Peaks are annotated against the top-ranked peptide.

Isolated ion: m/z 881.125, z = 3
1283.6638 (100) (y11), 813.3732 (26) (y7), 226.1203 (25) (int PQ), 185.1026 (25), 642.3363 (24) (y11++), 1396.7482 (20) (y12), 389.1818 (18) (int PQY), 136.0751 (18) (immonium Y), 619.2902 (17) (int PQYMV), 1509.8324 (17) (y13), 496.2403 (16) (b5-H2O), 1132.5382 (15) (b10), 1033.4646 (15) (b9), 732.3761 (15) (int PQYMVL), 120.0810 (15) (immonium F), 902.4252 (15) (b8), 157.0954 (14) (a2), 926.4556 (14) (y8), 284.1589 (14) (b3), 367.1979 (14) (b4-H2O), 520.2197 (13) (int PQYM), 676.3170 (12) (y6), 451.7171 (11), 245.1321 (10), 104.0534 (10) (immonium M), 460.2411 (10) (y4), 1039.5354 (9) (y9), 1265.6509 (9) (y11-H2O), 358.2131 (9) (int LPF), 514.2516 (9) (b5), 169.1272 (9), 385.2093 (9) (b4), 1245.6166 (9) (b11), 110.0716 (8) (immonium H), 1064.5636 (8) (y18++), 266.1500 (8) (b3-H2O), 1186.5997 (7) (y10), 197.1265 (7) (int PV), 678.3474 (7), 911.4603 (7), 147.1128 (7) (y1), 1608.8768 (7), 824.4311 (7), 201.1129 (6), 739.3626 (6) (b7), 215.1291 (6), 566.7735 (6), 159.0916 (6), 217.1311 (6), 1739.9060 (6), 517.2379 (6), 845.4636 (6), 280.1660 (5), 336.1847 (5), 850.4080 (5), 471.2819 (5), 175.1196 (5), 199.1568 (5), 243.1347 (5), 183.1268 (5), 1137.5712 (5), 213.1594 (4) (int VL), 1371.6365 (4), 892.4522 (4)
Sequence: SPVTEPQYMVLLPFLIHTDSPEK
Probability: 80%
Other candidates: PSVTEPQYMVLLPFLIHTDSPEK (confidence 20%)
Observed mass: 2640.353 Da

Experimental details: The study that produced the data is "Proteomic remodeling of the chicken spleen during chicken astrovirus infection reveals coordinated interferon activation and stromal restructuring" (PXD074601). The origin of the sample is Gallus gallus. Proteins were subjected to digestion with trypsin. The mass spectrometer was Q Exactive.